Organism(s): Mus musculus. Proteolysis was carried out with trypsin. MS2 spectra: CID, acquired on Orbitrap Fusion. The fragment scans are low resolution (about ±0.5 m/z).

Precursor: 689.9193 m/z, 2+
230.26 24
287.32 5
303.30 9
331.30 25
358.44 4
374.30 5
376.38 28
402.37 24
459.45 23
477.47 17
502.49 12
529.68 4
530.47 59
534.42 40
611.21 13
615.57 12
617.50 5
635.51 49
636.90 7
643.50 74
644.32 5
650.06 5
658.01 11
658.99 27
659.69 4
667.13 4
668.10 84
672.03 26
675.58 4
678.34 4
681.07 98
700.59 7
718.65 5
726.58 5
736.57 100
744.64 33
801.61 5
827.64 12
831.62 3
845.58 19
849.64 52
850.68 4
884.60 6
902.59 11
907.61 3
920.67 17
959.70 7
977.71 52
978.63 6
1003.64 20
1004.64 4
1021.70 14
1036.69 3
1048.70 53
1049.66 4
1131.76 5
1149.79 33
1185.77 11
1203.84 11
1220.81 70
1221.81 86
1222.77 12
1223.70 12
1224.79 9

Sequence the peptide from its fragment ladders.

Neutral mass 1377.824 Da (precursor m/z 689.9193, 2+).

The y series goes from the C-terminus, and its starting value is water plus a proton (19.018):
y1 376.38: +357.36 = K(+229.16)
y2 477.47: +101.09 = T
y3 534.42: +56.95 = G
y4 635.51: +101.09 = T
y5 736.57: +101.06 = T
y6 849.64: +113.07 = L/I
y7 920.67: +71.03 = A
y8 977.71: +57.04 = G
y9 1048.70: +70.99 = A
Interval from the last y ion to the full peptide (MH+): 330.13 = T with the terminal +229.16

Here is the b series, read from the N-terminus and starting from a proton (1.007):
b1 331.30: +330.29 = T with the terminal +229.16
b2 402.37: +71.07 = A
b ion 530.47: +128.10 = possibly Q, or A + G
b ion 643.50: +113.03 = L/I
b ion 744.64: +101.14 = T
b ion 845.58: +100.94 = T
b ion 902.59: +57.01 = G
b ion 1003.64: +101.05 = T
Subtract the last b ion from the whole peptide (MH+, less water): 357.18 = K(+229.16)

With a calculated mass of 1377.823 Da, [TMT6plex]-TAGAITTGTK[TMT6plex] is the matched peptide. The mass differences alone cannot distinguish L from I.

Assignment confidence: 99%
Peak assignments: 303.30 = a1, 331.30 = b1, 358.44 = y1-18, 374.30 = a2, 376.38 = y1, 402.37 = b2, 459.45 = b3 or y2-18, 477.47 = y2, 502.49 = a4, 530.47 = b4, 534.42 = y3, 617.50 = y4-18, 635.51 = y4, 643.50 = b5, 644.32 = b5 M+1, 681.07 = precursor-18^2+, 718.65 = y5-18, 726.58 = b6-18, 736.57 = y5, 744.64 = b6, 827.64 = b7-18, 831.62 = y6-18, 845.58 = b7, 849.64 = y6, 850.68 = y6 M+1, 884.60 = b8-18, 902.59 = b8, 920.67 = y7, 959.70 = y8-18, 977.71 = y8, 978.63 = y8 M+1, 1003.64 = b9, 1004.64 = b9 M+1, 1048.70 = y9, 1049.66 = y9 M+1